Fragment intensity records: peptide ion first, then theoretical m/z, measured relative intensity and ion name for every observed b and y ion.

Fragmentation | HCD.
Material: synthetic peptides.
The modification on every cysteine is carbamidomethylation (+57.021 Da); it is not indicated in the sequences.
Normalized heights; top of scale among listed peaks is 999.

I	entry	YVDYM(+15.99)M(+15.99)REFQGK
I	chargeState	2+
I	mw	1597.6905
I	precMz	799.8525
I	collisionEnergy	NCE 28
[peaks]
147.113: 120 (y1);
204.134: 729 (y2);
263.139: 420 (b2);
332.193: 250 (y3);
378.166: 440 (b3);
479.261: 240 (y4);
529.742: 50 (y8++);
541.229: 60 (b4);
560.726: 70 (b8++);
608.304: 90 (y5);
611.273: 999 (y9++);
668.787: 919 (y10++);
698.289: 150 (b10++);
718.321: 230 (y11++);
726.800: 50 (b11++);
764.405: 100 (y6);
911.440: 130 (y7);
1058.476: 160 (y8);
1120.444: 180 (b8);
1221.539: 110 (y9);
1267.512: 310 (b9);
1336.566: 300 (y10);
1395.571: 370 (b10);
1452.592: 120 (b11)
END

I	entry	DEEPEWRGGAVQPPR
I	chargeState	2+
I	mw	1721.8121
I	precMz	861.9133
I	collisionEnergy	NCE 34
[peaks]
175.119: 110 (y1);
245.077: 200 (b2);
272.172: 40 (y2);
369.224: 320 (y3);
374.119: 80 (b3);
469.270: 30 (y9++);
471.172: 10 (b4);
497.283: 60 (y4);
562.310: 649 (y10++);
596.352: 30 (y5);
600.215: 20 (b5);
626.831: 10 (y11++);
675.357: 999 (y12++);
724.410: 50 (y7);
739.879: 380 (y13++);
781.432: 270 (y8);
804.400: 849 (y14++);
942.395: 30 (b7);
1127.475: 20 (b10);
1226.544: 30 (b11);
1354.602: 70 (b12)
END

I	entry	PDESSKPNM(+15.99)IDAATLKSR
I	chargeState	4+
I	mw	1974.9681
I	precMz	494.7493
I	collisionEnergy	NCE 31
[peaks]
175.119: 368 (y1);
213.087: 736 (b2);
252.169: 210 (y4++);
262.151: 368 (y2);
302.692: 315 (y5++);
338.211: 210 (y6++);
342.130: 263 (b3);
373.730: 315 (y7++);
390.246: 999 (y3);
429.162: 105 (b4);
431.243: 210 (y8++);
444.903: 315 (y12+++);
487.785: 158 (y9++);
501.713: 53 (b9++);
503.330: 736 (y4);
516.612: 53 (y14+++);
545.623: 315 (y15+++);
558.255: 53 (b10++);
561.303: 263 (y10++);
572.282: 105 (b16+++);
588.637: 421 (y16+++);
604.378: 683 (y5);
615.769: 368 (b11++);
618.324: 105 (y11++);
626.979: 789 (y17+++);
644.289: 158 (b6);
651.288: 158 (b12++);
666.851: 579 (y12++);
675.415: 315 (y6);
730.898: 105 (y13++);
746.452: 263 (y7);
774.414: 105 (y14++);
817.930: 263 (y15++);
861.479: 473 (y8);
974.563: 105 (y9)
END

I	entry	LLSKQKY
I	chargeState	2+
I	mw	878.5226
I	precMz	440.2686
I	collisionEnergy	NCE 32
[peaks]
182.081: 320 (y1);
227.175: 250 (b2);
310.176: 330 (y2);
327.184: 100 (y5++);
383.727: 200 (y6++);
438.235: 160 (y3);
566.330: 120 (y4);
570.361: 60 (b5);
653.362: 999 (y5);
766.446: 340 (y6)
END

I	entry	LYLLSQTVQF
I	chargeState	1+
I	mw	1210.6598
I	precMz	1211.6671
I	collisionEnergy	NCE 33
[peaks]
166.086: 20 (y1);
277.155: 999 (b2);
294.145: 160 (y2);
390.239: 779 (b3);
393.213: 20 (y3);
494.261: 20 (y4);
503.323: 110 (b4);
590.355: 50 (b5);
622.320: 20 (y5);
718.413: 30 (b6);
819.461: 40 (b7)
END

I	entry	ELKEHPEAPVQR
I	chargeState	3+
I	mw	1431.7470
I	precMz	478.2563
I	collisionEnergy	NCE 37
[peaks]
175.119: 250 (y1);
250.153: 190 (y4++);
285.672: 20 (y5++);
303.178: 120 (y2);
367.695: 20 (b6++);
371.229: 20 (b3);
398.719: 270 (y7++);
402.246: 170 (y3);
467.249: 90 (y8++);
499.299: 999 (y4);
531.770: 10 (y9++);
570.336: 989 (y5);
595.817: 80 (y10++);
637.330: 60 (b5);
699.378: 519 (y6);
796.431: 579 (y7);
933.490: 30 (y8);
1062.533: 10 (y9)
END

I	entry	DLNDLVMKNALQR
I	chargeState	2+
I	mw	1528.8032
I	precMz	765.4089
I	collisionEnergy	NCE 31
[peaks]
175.119: 190 (y1);
229.118: 619 (b2);
303.178: 95 (y2);
343.161: 262 (b3);
416.262: 95 (y3);
430.742: 48 (y7++);
458.188: 595 (b4);
480.276: 71 (y8++);
487.299: 143 (y4);
536.818: 262 (y9++);
571.272: 285 (b5);
594.332: 95 (y10++);
601.342: 428 (y5);
651.353: 880 (y11++);
670.341: 143 (b6);
707.895: 214 (y12++);
729.437: 380 (y6);
801.381: 48 (b7);
860.477: 999 (y7);
929.476: 24 (b8);
959.545: 642 (y8);
1043.519: 24 (b9);
1072.630: 143 (y9);
1187.656: 119 (y10);
1301.699: 143 (y11)
END

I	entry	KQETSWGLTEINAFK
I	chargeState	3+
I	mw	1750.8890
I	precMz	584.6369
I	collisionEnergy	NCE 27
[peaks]
147.113: 80 (y1);
294.181: 80 (y2);
365.218: 60 (y3);
380.685: 40 (b6++);
386.203: 20 (b3);
409.196: 40 (b7++);
411.721: 170 (y7++);
468.263: 20 (y8++);
479.261: 150 (y4);
487.251: 40 (b4);
516.261: 130 (b9++);
574.283: 180 (b5);
592.345: 440 (y5);
721.388: 470 (y6);
729.865: 20 (b13++);
760.362: 120 (b6);
803.399: 10 (b14++);
817.384: 689 (b7);
822.436: 999 (y7);
930.468: 310 (b8);
935.520: 100 (y8);
992.541: 200 (y9);
1031.516: 20 (b9);
1160.558: 40 (b10)
END

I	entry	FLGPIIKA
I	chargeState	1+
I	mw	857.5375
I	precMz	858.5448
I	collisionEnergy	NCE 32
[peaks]
218.150: 420 (y2);
261.160: 250 (b2);
318.181: 210 (b3);
331.234: 350 (y3);
415.234: 350 (b4);
528.318: 999 (b5);
541.371: 280 (y5);
598.392: 619 (y6);
641.402: 390 (b6);
711.476: 130 (y7);
769.497: 70 (b7)
END